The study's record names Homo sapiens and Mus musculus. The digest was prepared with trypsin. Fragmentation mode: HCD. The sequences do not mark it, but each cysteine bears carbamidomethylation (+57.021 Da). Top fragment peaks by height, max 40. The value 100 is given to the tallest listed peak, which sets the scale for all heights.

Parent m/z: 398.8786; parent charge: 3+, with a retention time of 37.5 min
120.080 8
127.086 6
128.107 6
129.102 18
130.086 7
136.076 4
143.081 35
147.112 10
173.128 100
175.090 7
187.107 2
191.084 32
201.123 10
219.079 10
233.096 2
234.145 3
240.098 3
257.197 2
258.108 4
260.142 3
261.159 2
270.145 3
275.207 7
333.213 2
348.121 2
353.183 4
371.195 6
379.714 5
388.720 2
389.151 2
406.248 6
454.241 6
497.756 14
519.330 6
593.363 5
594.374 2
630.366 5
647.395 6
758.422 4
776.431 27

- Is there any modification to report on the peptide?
  Nope.

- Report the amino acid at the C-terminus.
  Lysine, symbol K.

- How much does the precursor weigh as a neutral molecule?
  Computed: 1193.614 Da. Method: (m/z − 1.00728) × 3.

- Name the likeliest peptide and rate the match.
    SISMEQLMKK | very strong

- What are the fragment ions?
  129.102,y1-H2O
130.086,y1-NH3
147.112,y1
173.128,a2
191.084,int SM-CO
201.123,b2
219.079,int SM
240.098,int EQ-H2O
257.197,y2-H2O
258.108,int EQ
260.142,int MK
270.145,b3-H2O
275.207,y2
348.121,int SME
353.183,int EQL-H2O
371.195,int EQL
379.714,y6-H2O^2+
388.720,y6^2+
389.151,int MEQ
406.248,y3
454.241,y7^2+
497.756,y8^2+
519.330,y4
630.366,y5-NH3
647.395,y5
758.422,y6-H2O
776.431,y6

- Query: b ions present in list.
  b2.

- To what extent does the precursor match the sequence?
  The expected m/z is 398.8789, making the error -0.7 ppm.